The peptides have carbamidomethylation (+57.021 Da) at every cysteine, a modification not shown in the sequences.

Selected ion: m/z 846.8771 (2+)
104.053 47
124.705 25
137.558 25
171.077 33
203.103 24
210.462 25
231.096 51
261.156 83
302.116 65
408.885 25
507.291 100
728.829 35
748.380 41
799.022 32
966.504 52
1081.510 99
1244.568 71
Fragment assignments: 104.05 immonium M | 203.10 int(TE-CO) | 231.10 int(TE) | 261.16 y2 | 302.12 b3-H2O | 507.29 y4 | 728.83 y13-H2O^2 | 966.50 y9 | 1081.51 y10 | 1244.57 y11
Proposed sequence: MSTEYDSEGSVFVNK
Match confidence: probable
Modifications: none | Molecular formula: C72H109N17O28S | Precursor mass error: +2.8 ppm | Share of listed intensity explained: 75% | Backbone bonds with an ion: 5 of 14 | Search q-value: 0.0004 | From protein: Outer envelope pore protein 37, chloroplastic (LOC112277960, A0A2K1ICQ5) | Position in protein: 24-38 | Taxon: Physcomitrium patens | Observed mass: 1691.740 Da | Order taken from the database: M1-E4, S7-V11, F12-V13, N14-K15

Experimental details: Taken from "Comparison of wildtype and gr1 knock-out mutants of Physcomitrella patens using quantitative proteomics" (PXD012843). organism=Physcomitrium patens. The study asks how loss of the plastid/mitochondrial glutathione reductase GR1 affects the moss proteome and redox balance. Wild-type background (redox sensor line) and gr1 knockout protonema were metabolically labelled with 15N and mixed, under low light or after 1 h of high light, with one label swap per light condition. Recorded for this sample: material: protonema; treatment: high light; time: 1 h; mixed genotypes: wild type background (plastid roGFP2 sensor line) and gr1 knockout. The protease here was trypsin. Instrument and fragmentation method: Q Exactive, HCD.